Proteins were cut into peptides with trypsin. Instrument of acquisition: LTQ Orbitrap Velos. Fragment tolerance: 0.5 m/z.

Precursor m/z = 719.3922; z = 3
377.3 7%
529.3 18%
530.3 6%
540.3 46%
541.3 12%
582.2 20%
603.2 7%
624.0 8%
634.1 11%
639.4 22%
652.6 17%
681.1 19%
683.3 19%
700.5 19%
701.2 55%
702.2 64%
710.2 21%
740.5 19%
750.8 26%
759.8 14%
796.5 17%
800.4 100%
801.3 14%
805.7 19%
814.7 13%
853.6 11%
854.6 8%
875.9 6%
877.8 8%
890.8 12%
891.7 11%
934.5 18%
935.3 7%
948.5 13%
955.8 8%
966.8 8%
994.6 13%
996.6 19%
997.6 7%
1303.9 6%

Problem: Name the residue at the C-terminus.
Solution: R = arginine.

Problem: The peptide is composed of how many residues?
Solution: It contains 20 residues.

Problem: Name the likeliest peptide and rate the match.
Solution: TQGIEPGLPTPVIITVYSDR
Chance of being right: 99%

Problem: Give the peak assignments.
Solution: y3+ = 377.3, b5+ = 529.3, b5+ M+1 = 530.3, y4+ = 540.3, y4+ M+1 = 541.3, y10++ = 582.2, y5+ = 639.4, b13++ = 652.6, y12++ = 681.1, b7+ = 683.3, y6+ = 740.5, b15++ = 759.8, b8+ = 796.5, b16-H2O++ = 800.4, y15-H2O++ = 805.7, y15++ = 814.7, y7+ = 853.6, b17++ = 890.8, b18++ = 934.5, y8-H2O+ = 948.5, y18-NH3++ = 955.8, b10+ = 994.6, b13+ = 1303.9

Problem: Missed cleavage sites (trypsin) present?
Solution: None present.